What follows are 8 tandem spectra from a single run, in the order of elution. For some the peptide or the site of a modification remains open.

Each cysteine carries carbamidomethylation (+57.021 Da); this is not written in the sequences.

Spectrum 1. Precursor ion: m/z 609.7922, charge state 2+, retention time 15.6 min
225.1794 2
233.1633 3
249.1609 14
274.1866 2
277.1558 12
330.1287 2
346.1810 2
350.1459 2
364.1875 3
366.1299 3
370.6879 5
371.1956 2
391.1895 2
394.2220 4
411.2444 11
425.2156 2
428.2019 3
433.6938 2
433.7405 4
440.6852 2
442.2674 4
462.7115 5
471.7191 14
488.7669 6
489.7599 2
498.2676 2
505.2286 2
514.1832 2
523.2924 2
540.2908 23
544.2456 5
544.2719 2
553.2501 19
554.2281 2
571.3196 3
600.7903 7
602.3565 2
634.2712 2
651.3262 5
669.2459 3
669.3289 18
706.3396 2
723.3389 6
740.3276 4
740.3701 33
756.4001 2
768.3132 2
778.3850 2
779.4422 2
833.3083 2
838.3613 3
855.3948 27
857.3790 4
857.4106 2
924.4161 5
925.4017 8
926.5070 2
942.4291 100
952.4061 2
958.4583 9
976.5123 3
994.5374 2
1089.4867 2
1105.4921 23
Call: unassigned

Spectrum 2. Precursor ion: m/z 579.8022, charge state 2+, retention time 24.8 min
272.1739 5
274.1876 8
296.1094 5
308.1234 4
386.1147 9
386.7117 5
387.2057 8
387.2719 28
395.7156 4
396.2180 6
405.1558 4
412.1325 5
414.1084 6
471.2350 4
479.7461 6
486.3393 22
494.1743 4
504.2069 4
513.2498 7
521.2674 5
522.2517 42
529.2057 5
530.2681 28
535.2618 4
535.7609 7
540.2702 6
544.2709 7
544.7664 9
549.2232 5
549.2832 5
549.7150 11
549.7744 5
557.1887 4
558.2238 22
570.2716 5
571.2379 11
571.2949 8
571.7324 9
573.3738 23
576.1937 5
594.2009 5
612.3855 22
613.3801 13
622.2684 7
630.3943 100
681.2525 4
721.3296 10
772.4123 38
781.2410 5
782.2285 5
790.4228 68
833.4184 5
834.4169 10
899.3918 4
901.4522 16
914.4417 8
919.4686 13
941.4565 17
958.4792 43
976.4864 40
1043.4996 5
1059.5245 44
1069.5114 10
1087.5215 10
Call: VT(-18.01)GECGSVLVR [low]; or VTGE(-18.01)CGSVLVR [very low]
Interpreted peaks for the first candidate:
y2: 274.1876
y3: 387.2719
y4: 486.3393
y5: 573.3738
y6: 630.3943
y7: 790.4228
y7++: 395.7156
y8: 919.4686
y9: 976.4864
y10: 1059.5245
y10++: 530.2681
b5: 529.2057
y6-H2O: 612.3855
y7-H2O: 772.4123
y7-H2O++: 386.7117
y7-NH3++: 387.2057
y8-H2O: 901.4522
y9-H2O: 958.4792
y9-H2O++: 479.7461
y10-H2O++: 521.2674

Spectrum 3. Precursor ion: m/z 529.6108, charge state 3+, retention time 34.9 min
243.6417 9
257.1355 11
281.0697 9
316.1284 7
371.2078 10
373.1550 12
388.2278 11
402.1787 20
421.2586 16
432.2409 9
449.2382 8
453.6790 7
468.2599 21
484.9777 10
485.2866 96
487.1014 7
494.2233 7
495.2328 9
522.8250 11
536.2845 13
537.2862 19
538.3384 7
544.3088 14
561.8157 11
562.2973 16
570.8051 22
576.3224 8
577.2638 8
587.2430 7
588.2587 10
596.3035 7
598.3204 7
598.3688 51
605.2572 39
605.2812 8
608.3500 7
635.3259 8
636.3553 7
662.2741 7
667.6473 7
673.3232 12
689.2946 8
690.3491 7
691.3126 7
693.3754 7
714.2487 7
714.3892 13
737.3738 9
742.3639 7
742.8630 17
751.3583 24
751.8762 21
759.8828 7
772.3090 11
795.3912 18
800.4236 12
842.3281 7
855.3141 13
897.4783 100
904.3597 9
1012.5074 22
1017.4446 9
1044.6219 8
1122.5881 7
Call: LT(-18.01)SYKDPSDIPNVR [low]; or LTS(-18.01)YKDPSDIPNVR [very low]
Interpreted peaks for the first candidate:
y3: 388.2278
y4: 485.2866
y5: 598.3688
y7: 800.4236
y8: 897.4783
y8++: 449.2382
y9: 1012.5074
y10++: 570.8051
y13++: 737.3738
b6: 690.3491
b9++: 495.2328
y3-NH3: 371.2078
y4-NH3: 468.2599
y10-H2O: 1122.5881
y10-NH3++: 562.2973
b6-NH3: 673.3232
int. SYKD: 494.2233

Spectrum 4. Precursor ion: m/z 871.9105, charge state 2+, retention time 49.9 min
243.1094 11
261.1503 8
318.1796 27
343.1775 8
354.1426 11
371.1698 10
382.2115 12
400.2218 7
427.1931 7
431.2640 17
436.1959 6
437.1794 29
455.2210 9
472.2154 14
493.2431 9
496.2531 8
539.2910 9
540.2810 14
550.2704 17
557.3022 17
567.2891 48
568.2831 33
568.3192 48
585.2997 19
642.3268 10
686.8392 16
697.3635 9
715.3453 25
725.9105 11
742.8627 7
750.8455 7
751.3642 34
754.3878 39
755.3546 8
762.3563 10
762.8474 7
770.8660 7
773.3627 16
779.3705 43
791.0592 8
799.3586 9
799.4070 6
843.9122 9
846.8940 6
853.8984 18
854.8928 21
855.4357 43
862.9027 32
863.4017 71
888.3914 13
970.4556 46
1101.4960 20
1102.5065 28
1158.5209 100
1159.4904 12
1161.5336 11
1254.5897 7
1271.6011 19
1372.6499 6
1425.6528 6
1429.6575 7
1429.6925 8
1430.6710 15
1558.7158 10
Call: GQGAGTLGMDTGEHLGNK [very high]
Mods: none
Precursor error: +0.6 ppm
Peptide ends: one end was not made by the enzyme
Order not fixed by the main ion series: G1-Q2, G16-K18
Interpreted peaks:
y3: 318.1796
y4: 431.2640
y5: 568.3192
y6: 697.3635
y7: 754.3878
y8: 855.4357
y9: 970.4556
y10: 1101.4960
y11: 1158.5209
y12: 1271.6011
y13: 1372.6499
y13++: 686.8392
y14: 1429.6575
y14++: 715.3453
y15++: 750.8455
y16++: 779.3705
b3: 243.1094
b5: 371.1698
b6: 472.2154
b7: 585.2997
b8: 642.3268
b9: 773.3627
b10: 888.3914
b15: 1425.6528
y12-NH3: 1254.5897
y16-NH3++: 770.8660
b5-NH3: 354.1426
b7-H2O: 567.2891
b7-NH3: 568.2831
b9-H2O: 755.3546
a7: 557.3022
p-H2O++: 862.9027
p-NH3++: 863.4017

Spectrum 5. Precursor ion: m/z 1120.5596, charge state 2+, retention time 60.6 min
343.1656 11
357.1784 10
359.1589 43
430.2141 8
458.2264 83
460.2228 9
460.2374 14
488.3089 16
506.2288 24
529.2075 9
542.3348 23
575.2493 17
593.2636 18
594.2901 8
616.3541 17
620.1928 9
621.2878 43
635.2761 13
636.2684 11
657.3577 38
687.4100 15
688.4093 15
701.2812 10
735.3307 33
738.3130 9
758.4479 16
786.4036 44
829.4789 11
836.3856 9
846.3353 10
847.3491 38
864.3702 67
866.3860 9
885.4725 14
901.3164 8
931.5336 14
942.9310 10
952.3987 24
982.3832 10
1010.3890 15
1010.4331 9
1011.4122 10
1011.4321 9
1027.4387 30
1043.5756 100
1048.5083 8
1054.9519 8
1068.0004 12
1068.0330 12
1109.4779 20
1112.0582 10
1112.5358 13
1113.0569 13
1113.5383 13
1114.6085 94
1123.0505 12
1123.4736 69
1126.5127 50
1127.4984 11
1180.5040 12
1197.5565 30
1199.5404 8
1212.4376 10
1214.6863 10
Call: TQEVYNEYVAP(+15.99)TAAAGAEIVK [moderate]
Interpreted peaks:
y4: 488.3089
y7: 687.4100
y8: 758.4479
y9: 829.4789
y11: 1043.5756
y12: 1114.6085
b3: 359.1589
b4: 458.2264
b5: 621.2878
b6: 735.3307
b7: 864.3702
b8: 1027.4387
b9: 1126.5127
b10: 1197.5565
b7-NH3: 847.3491
b9-NH3: 1109.4779
b10-NH3: 1180.5040
a7: 836.3856
p-NH3++: 1112.0582
int. QEV: 357.1784
int. EVYN: 506.2288

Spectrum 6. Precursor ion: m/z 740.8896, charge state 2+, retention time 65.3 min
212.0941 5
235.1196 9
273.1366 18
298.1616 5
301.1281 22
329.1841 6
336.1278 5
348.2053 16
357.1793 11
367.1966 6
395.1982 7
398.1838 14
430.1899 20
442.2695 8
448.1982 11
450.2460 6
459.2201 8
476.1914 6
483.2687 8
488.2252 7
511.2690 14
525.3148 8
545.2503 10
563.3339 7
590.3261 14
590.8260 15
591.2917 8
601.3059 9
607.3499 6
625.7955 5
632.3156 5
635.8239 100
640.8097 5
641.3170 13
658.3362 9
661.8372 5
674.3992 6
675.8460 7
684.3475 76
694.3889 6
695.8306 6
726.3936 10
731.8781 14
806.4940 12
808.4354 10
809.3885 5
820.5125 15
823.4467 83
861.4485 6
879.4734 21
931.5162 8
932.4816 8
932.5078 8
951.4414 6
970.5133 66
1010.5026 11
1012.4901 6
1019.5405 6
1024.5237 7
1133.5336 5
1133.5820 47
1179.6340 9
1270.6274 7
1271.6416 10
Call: IGADLMANSLVYGR picked at isotope +1 [high]
Mods: none
Order not fixed by the main ion series: I1-D4, L10-V11, Y12-R14
Interpreted peaks:
y3: 395.1982
y5: 607.3499
y6: 694.3889
y7: 808.4354
y8: 879.4734
y9: 1010.5026
b4: 357.1793
b6: 601.3059
y5-NH3: 590.3261
y8-H2O: 861.4485
a4: 329.1841
p-NH3++: 731.8781

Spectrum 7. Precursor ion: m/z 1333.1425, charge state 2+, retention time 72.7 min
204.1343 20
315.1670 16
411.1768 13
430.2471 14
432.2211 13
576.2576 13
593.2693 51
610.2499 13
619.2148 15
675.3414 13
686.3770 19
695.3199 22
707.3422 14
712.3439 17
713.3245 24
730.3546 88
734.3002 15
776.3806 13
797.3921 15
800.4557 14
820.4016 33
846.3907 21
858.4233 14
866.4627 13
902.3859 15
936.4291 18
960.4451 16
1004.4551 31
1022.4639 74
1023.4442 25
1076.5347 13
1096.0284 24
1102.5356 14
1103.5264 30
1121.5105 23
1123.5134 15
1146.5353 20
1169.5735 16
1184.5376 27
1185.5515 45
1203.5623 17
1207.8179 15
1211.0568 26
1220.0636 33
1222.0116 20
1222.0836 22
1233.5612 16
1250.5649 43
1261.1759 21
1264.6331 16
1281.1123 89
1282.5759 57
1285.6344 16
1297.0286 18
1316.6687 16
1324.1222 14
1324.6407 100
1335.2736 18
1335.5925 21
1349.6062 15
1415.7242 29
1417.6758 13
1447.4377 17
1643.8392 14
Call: LVACGSQN(+0.98)GTLTLVEVSDNLCTQGK [moderate]; or LVACGSQ(+0.98)NGTLTLVEVSDNLCTQGK [very low]
Interpreted peaks for the first candidate:
y2: 204.1343
y5: 593.2693
y7: 820.4016
y9: 1022.4639
y10: 1121.5105
y11: 1250.5649
b11: 1102.5356
b12: 1203.5623
b13: 1316.6687
b14: 1415.7242
b16: 1643.8392
y3-NH3: 315.1670
y9-H2O: 1004.4551
y10-H2O: 1103.5264
y11-NH3: 1233.5612
b12-H2O: 1185.5515
p-H2O++: 1324.1222
p-NH3++: 1324.6407

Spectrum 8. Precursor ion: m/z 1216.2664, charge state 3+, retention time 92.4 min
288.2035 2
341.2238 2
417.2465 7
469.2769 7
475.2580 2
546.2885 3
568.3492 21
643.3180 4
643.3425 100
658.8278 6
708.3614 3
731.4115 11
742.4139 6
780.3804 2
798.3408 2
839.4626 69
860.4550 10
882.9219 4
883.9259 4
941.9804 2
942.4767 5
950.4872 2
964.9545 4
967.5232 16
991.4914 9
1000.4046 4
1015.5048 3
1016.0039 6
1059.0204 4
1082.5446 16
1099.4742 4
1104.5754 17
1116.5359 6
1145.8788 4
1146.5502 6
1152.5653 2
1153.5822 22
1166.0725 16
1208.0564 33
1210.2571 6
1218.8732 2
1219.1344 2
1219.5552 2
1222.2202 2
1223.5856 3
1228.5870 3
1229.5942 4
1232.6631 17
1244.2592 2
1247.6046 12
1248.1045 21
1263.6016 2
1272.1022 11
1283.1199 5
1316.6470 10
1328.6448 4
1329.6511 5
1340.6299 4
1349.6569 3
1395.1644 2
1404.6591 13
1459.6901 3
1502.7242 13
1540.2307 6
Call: VLQQVYEMLKPGGEFYFSDVYADRS(-18.01)VPEELR [moderate]; or VLQQVYEMLKPGGEFYFSDVYAD(-18.01)RSVPEELR [very low]
Interpreted peaks for the first candidate:
y2: 288.2035
y3: 417.2465
y4: 546.2885
y5: 643.3425
y6: 742.4139
y8: 967.5232
y9: 1082.5446
y10: 1153.5822
y11: 1316.6470
y11++: 658.8278
y12++: 708.3614
y15++: 882.9219
y21++: 1208.0564
y22++: 1272.1022
y23++: 1328.6448
y26++: 1540.2307
b3: 341.2238
b4: 469.2769
b5: 568.3492
b6: 731.4115
b7: 860.4550
b8: 991.4914
b9: 1104.5754
b10: 1232.6631
b16++: 941.9804
b17++: 1015.5048
b18++: 1059.0204
b19++: 1116.5359
b20++: 1166.0725
b21++: 1247.6046
b22++: 1283.1199
b23++: 1340.6299
b26++: 1502.7242
y8-NH3: 950.4872
y8-H2O++: 475.2580
y22-NH3++: 1263.6016
p-H2O+++: 1210.2571
b17++ iso1: 1016.0039
b21++ iso1: 1248.1045

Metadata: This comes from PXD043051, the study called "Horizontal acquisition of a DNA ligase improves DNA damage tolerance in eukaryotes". The origin of the sample is Adineta vaga. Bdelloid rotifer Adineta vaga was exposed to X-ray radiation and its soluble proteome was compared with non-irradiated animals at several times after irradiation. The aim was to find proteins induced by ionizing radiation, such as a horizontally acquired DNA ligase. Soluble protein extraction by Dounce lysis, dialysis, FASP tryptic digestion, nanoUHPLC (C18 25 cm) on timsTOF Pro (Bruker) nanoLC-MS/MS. Sample conditions: material: whole animal soluble protein extract. Digestion: trypsin. Mass spectrometer used: timsTOF Pro.